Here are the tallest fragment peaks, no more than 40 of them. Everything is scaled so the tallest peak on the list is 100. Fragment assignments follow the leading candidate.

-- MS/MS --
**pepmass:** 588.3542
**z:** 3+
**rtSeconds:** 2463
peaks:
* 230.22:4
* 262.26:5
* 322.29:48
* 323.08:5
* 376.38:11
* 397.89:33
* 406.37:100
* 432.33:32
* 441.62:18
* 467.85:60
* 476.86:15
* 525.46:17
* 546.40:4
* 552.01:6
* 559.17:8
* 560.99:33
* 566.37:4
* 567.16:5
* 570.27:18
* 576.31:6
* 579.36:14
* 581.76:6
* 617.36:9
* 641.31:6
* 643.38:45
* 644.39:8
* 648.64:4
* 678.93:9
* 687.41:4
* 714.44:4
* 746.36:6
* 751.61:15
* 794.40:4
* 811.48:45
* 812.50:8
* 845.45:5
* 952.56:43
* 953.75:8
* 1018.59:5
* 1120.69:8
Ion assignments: 322.29 is y3^2+, 376.38 is y1, 397.89 is b5^2+, 406.37 is y5^2+, 432.33 is b6-H2O^2+, 441.62 is b6^2+ or y6^2+, 467.85 is b7-H2O^2+, 525.46 is b8^2+, 546.40 is y2, 552.01 is b9-H2O^2+, 560.99 is b9^2+, 643.38 is y3, 644.39 is y3 M+1, 714.44 is y4, 794.40 is b5, 811.48 is y5, 952.56 is b7, 953.75 is b7 M+1, 1120.69 is b9
What it could be: {"[+42.0106]-PEPAK[+229.1629]SAPAPK[+42.0106]K[+229.1629]": "almost certain, 99%"}
Molecular formula: C75[13C]8H137N17[15N]2O22
Calculated mass: 1762.0395 Da
Precursor mass error: +0.7 ppm
Neutral mass: 1762.041 Da

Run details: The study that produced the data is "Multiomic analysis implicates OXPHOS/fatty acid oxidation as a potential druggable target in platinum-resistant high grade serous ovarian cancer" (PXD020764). The sample analysed here came from Homo sapiens. Recorded for this sample: material: cells; health: high grade serous ovarian cancer; extract: acetyl-lysine peptide enrichment (acetylome); multiplexed conditions: cell line pairs (platinum-sensitive and resistant), carboplatin 8 h, 24 h or vehicle, plus bridge channel. Digested with trypsin. Which instrument and fragmentation? Orbitrap Fusion and CID. Expect fragment mass errors of up to 0.5 m/z.